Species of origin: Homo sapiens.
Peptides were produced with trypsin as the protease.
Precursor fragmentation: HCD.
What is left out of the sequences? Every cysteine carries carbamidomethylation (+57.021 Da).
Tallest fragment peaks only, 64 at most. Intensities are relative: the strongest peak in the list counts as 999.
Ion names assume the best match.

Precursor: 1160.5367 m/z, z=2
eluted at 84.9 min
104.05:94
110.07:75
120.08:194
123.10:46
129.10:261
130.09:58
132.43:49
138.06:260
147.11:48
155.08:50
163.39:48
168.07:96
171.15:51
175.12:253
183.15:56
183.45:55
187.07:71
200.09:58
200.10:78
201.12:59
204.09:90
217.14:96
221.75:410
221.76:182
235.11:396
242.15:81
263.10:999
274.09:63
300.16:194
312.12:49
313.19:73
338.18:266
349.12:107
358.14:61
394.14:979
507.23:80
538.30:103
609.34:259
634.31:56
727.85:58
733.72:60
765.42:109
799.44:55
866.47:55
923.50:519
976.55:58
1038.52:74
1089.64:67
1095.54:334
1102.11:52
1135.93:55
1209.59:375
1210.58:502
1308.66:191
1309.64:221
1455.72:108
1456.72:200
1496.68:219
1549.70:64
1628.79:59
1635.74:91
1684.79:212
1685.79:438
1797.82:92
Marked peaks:
  175.12 y1
  338.18 y2
  538.30 y4
  609.34 y5
  765.42 y7
  866.47 y8
  923.50 y9
  1038.52 y10
  1095.54 y11
  1210.58 y12
  1309.64 y13
  1456.72 y14
  1685.79 y17
  263.10 b2
  394.14 b3
  507.23 b4
  235.11 a2
  201.12 internal SI
  242.15 internal IQ
  358.14 internal QGGD
  104.05 M immonium
  120.08 F immonium
Proposed peptide: DFMIQGGDFVN(deam)GDGTGVASIYR - about even / DFMIQGGDFVNGDGTGVASIYR at M+1 - about even / DFMIQ(deam)GGDFVNGDGTGVASIYR - less likely
Taxon: Homo sapiens
Observed mass: 2319.059 Da